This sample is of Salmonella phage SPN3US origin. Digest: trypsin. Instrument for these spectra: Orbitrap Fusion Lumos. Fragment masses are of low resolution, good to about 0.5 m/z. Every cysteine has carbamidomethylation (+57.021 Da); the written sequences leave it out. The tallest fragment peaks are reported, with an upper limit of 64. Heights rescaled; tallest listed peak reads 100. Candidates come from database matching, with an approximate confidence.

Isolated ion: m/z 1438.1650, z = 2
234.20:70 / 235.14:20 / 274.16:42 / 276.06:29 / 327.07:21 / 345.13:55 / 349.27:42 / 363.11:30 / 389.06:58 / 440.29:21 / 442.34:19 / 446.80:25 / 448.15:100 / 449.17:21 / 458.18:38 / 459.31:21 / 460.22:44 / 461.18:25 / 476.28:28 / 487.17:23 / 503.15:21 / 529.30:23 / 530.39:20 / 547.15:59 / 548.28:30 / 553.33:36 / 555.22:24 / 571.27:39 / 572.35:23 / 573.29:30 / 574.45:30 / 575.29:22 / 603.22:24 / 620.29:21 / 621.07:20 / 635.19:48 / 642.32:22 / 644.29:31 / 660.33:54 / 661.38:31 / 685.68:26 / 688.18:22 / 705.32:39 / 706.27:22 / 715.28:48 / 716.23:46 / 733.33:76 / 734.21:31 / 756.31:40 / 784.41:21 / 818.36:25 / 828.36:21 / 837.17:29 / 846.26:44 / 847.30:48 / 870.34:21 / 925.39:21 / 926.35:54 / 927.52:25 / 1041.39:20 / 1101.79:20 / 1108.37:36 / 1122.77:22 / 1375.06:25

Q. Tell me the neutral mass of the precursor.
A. Neutral mass: 2874.315 Da; formula: (m/z − 1.00728) × 2.

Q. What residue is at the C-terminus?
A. K, lysine.

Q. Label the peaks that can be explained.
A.
ion	m/z
y2	234.20
b2	274.16
y3	349.27
b3	389.06
y4	448.15
y4 M+1	449.17
b4-18	458.18
b4	476.28
y5-18	529.30
y5	547.15
y6-18	642.32
b5-18	644.29
y6	660.33
y6 M+1	661.38
b6-18	715.28
b6	733.33
b6 M+1	734.21
a7	818.36
b7-18	828.36
b7	846.26
y8	925.39
b19^2	1108.37

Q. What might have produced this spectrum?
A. {"LCDSWAILTSGSEDHYDHQLVVDSK": 0.99}